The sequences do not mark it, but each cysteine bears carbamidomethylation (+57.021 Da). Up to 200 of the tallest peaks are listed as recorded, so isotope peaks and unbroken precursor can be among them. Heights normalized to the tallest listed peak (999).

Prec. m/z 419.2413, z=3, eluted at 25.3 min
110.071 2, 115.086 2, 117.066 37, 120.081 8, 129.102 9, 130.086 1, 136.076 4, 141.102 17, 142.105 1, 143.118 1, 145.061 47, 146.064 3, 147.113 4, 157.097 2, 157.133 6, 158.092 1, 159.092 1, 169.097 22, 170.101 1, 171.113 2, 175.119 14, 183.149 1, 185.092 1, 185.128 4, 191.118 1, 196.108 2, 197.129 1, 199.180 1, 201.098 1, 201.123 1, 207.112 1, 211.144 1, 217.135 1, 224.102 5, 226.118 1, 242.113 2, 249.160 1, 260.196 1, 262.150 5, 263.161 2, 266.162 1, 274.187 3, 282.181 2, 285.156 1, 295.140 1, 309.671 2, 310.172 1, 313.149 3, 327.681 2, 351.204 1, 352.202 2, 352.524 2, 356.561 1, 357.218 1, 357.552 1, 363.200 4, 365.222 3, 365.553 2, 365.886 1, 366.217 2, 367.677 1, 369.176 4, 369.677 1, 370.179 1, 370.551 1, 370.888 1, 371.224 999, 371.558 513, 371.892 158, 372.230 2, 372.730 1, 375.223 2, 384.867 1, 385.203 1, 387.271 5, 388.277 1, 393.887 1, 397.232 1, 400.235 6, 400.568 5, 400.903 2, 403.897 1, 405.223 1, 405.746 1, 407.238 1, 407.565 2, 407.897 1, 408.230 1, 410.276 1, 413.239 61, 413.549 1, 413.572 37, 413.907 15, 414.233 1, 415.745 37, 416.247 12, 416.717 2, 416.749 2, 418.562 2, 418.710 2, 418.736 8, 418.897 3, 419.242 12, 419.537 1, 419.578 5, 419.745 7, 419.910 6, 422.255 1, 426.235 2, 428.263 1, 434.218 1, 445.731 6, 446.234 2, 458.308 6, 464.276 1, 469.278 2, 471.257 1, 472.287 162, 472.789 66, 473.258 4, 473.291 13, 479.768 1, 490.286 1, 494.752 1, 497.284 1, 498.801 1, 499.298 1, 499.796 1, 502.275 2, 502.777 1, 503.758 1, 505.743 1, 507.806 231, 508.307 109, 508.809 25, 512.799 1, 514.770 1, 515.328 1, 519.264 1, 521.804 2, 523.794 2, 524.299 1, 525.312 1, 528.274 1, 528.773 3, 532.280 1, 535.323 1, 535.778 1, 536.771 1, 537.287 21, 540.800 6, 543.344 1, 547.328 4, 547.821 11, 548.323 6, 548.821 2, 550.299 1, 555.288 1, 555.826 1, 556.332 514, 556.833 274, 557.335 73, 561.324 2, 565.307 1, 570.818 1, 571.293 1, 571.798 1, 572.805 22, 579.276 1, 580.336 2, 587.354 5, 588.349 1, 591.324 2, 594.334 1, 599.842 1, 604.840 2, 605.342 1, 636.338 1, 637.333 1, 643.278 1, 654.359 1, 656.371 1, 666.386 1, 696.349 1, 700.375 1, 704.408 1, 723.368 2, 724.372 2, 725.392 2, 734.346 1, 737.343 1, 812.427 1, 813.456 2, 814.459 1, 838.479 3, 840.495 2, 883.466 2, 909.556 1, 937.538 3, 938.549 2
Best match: GSPALSREALVR (prob. 90%)
PTMs: none | Theoretical neutral mass: 1254.7044 Da | Intensity explained: 93% | Bonds covered: 10 of 11 | Neutral mass: 1254.702 Da | Order not shown by the fragments: S6-R7
Peak assignments: a2 at 117.066, internal PA-CO at 141.102, internal PA-CO iso1 at 142.105, b2 at 145.061, b2 iso1 at 146.064, internal SP-CO at 157.097, internal AL-CO at 157.133, y1-NH3 at 158.092, internal PA at 169.097, internal PA iso1 at 170.101, y1 at 175.119, internal SP at 185.092, internal AL at 185.128, internal LS at 201.123, b3-H2O at 224.102, b3 at 242.113, y2 at 274.187, internal PAL at 282.181, a4 at 285.156, b4-H2O at 295.140, b4 at 313.149, y10(3+) at 371.224, y10(3+) iso1 at 371.558, y10(3+) iso2 at 371.892, y10(3+) iso3 at 372.230, y3 at 387.271, y3 iso1 at 388.277, y11(3+) at 400.235, y11(3+) iso1 at 400.568, y11(3+) iso2 at 400.903, precursor-H2O(3+) at 413.239, precursor-H2O(3+) iso1 at 413.572, precursor-H2O(3+) iso2 at 413.907, y7(2+) at 415.745, y7(2+) iso1 at 416.247, y7(2+) iso2 at 416.749, precursor(3+) at 419.242, precursor(3+) iso1 at 419.578, precursor(3+) iso2 at 419.910, b5 at 426.235, internal ALSR at 428.263, y4 at 458.308, y8(2+) at 472.287, y8(2+) iso1 at 472.789, y8(2+) iso2 at 473.291, y9-H2O(2+) at 498.801, y9(2+) at 507.806, y9(2+) iso1 at 508.307, y9(2+) iso2 at 508.809, internal PALSR at 525.312, y10-H2O(2+) at 547.328, y10-NH3(2+) at 547.821, y10-NH3(2+) iso1 at 548.323, y10-NH3(2+) iso2 at 548.821, y10(2+) at 556.332, y10(2+) iso1 at 556.833, y10(2+) iso2 at 557.335, y5 at 587.354, y11(2+) at 599.842, internal PALSRE at 654.359, y7-NH3 at 813.456, y7-NH3 iso1 at 814.459

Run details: The sample: run type: standard. The method of fragmentation was HCD. Source: synthetic peptides.